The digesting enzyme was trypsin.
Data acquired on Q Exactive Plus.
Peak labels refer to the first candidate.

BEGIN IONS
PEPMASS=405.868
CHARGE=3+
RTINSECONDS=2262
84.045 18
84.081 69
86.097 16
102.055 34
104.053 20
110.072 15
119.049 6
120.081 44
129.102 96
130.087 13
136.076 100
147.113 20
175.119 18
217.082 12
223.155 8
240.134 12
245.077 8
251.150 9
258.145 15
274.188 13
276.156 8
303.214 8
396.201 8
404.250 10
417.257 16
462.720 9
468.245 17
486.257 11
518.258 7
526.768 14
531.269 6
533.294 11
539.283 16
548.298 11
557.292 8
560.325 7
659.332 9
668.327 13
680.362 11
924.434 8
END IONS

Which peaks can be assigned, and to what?
  147.113 y1+ +K
  276.156 y2+ +E
  404.250 y3+ +K
  533.294 y4+ +E
  680.362 y5+ +F
  924.434 y7+ +DE
  462.720 y7++
  526.768 y8++ +K
  129.102 y1-H2O+
  130.087 y1-NH3+
  258.145 y2-H2O+
  396.201 y6-H2O++
  518.258 y8-NH3++
  84.045 Imm-E-H2O
  84.081 Imm-K-NH3
  102.055 Imm-E
  120.081 Imm-F
  136.076 Imm-Y

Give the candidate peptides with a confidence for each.
YKDEFEKEK
Confidence: confident, 99%
Could also be: none close

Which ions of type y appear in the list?
y1, y2, y3, y4, y5, y7 and y8.

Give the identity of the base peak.
For m/z 136.076, the assignment is Imm-Y: the immonium ion of tyrosine.